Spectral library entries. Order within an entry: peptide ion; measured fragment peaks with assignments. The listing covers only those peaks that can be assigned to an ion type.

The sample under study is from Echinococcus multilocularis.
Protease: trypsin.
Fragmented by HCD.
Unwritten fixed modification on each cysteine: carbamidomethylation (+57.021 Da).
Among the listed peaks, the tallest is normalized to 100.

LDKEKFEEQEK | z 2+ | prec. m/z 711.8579
<peaks>
102.055=8 "imm(E)"
129.102=100 "y1-18"
130.086=14 "y1-17"
147.113=22 "y1"
201.124=10 "a2"
229.118=7 "b2"
244.129=13 "DK internal"
258.145=19 "y2-18"
276.154=12 "y2"
373.173=5 "DKE internal"
387.191=11 "y3-17"
404.214=6 "y3"
468.246=10 "b4-18"
486.255=22 "b4"
515.247=5 "y4-18"
533.255=11 "y4"
589.294=7 "y9-17^2+"
597.804=35 "y9^2+"
655.316=15 "y10^2+"
662.295=14 "y5"
702.856=10 "parent-18^2+"
791.361=7 "y6-18"
809.366=36 "y6"
919.454=5 "y7-18"
920.429=5 "y7-17"
937.461=34 "y7"
1048.491=8 "y8-18"
1066.504=27 "y8"
1194.590=6 "y9"
</peaks>
Assignment confidence: 99%

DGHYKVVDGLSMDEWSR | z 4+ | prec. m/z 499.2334
<peaks>
158.092=18 "y1-17"
159.092=71 "imm(W)"
175.119=93 "y1"
216.106=20 "y3-17^2+"
245.075=14 "DE internal"
245.124=18 "y2-17"
262.151=88 "y2"
310.114=36 "b3"
448.230=100 "y3"
473.176=21 "b4"
559.262=24 "y4-18"
577.274=56 "y4"
692.300=52 "y5"
700.338=13 "b6"
</peaks>
Assignment confidence: 99%